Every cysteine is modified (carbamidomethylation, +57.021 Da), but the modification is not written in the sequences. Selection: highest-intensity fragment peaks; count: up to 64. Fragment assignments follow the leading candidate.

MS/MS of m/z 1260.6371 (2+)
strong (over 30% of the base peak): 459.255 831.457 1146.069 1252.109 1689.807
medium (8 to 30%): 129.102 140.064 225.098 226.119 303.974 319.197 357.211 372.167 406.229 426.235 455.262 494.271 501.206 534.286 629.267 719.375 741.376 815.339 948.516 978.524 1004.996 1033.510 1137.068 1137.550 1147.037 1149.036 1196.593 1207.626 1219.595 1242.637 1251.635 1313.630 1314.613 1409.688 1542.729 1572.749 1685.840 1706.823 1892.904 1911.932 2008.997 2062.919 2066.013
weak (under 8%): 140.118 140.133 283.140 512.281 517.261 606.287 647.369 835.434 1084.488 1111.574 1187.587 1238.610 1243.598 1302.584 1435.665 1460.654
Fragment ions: 319.197 = y3 +TAK, 406.229 = y4 +S, 534.286 = y5 +Q, 647.369 = y6 +L, 831.457 = y8 +PS, 978.524 = y9 +F, 1207.626 = y11 +TQ, 1409.688 = y13 +SD, 1572.749 = y14 +Y, 1685.840 = y15 +I, 1911.932 = y17 +PE, 2008.997 = y18 +P, 1004.996 = y18++, 2066.013 = y19 +G, 1033.510 = y19++, 1146.069 = y21++ +PQ, 1196.593 = y22++ +T, 455.262 = b4, 512.281 = b5 +G, 835.434 = b8 +PPE, 948.516 = b9 +I, 1111.574 = b10 +Y, 1313.630 = b12 +SD, 1542.729 = b14 +TQ, 1689.807 = b15 +F, 1187.587 = b22++, 129.102 = y1-H2O, 517.261 = y5-NH3, 1137.068 = y21-H2O++, 1137.550 = y21-NH3++, 494.271 = b5-H2O, 1251.635 = p-H2O++, 1252.109 = p-NH3++, 226.119 = internal-PQ, 283.140 = internal-PQG, 426.235 = internal-PSLQ, 606.287 = internal-PQGPPE
Match: KTPQGPPEIYSDTQFPSLQSTAK [confident]
Modified residues: none
Elemental formula: C112H174N28O38
Cleavages seen: 16 of 22
Organism: Homo sapiens
Precursor neutral mass: 2519.260 Da

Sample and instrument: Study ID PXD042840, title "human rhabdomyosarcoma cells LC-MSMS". Sample species: Homo sapiens. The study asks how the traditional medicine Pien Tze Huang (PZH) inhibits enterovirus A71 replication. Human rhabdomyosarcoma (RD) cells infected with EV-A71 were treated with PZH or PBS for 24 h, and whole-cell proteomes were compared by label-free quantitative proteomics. Conditions of this sample: run type: blank. Protein cleavage by trypsin. The mass spectrometer used was Q Exactive HF, with HCD as the fragmentation method.